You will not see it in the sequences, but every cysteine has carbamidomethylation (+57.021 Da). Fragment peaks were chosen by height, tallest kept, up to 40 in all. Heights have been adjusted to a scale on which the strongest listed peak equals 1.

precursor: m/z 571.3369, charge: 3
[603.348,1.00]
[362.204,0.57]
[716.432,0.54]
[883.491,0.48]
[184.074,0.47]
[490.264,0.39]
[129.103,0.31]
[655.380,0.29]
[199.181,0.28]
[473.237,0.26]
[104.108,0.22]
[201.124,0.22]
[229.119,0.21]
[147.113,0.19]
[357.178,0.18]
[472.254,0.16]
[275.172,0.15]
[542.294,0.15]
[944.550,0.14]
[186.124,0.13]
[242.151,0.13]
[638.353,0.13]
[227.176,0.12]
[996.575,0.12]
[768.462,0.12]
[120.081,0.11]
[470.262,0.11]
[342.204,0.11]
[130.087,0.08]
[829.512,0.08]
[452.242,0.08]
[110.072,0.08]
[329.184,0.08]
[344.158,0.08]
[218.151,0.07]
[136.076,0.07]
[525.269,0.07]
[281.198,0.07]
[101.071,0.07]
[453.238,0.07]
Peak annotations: 147.113 [y1 +K]; 218.151 [y2 +A]; 275.172 [y3 +G]; 362.204 [y4 +S]; 490.264 [y5 +Q]; 603.348 [y6 +I]; 716.432 [y7 +I]; 829.512 [y8 +I]; 944.550 [y9 +D]; 186.124 [b2 +GK]; 542.294 [b5 +LNE]; 655.380 [b6 +L]; 768.462 [b7 +I]; 883.491 [b8 +D]; 996.575 [b9 +I]; 129.103 [y1-H2O]; 130.087 [y1-NH3]; 201.124 [y2-NH3]; 472.254 [y5-H2O]; 473.237 [y5-NH3]; 281.198 [b3-H2O]; 525.269 [b5-NH3]; 638.353 [b6-NH3]; 199.181 [LI-CO internal]; 227.176 [LI internal]; 229.119 [ID internal]; 242.151 [IQ internal]; 329.184 [IQS internal]; 342.204 [LID internal]; 344.158 [QSGA internal]; 357.178 [LNE internal]; 470.262 [LNEL internal]; 101.071 [Imm-Q]
Sequence: GKLNELIDIIIQSGAK
Certainty: high, 99%
Modifications: none | Monoisotopic mass: 1710.9880 Da | Error: +0.5 ppm | Intensity explained: 87% | Protein's organism: Neurospora crassa

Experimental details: Taxonomy: Neurospora crassa. Sample details: strain: FGSC 2489; genotype: wild type; medium: Vogel's salts, pre-grown on 2% sucrose; treatment: D-xylose; dose: 2 mM; time: 2 minute. Cleaved with trypsin. What were the spectra measured on? Q Exactive.